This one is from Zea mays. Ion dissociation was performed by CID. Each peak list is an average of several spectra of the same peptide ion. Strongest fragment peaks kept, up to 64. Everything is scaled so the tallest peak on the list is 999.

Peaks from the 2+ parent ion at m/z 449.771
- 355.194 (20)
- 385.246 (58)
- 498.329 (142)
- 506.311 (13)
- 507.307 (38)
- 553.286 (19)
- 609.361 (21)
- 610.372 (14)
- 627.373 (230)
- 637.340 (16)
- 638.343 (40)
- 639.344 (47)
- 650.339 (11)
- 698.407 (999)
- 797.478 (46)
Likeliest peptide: TVAELLPR [99%]
Modified residues: none
Chemical formula: C40H71N11O12
Explained intensity: 88%
Cleavages seen: 5 of 7
Fragment assignments: y3+ 385.25, y4+ 498.33, b6-H2O+ 609.36, b6-H2O+ isotope 610.37, b6+ 627.37, y6+ 698.41, y7+ 797.48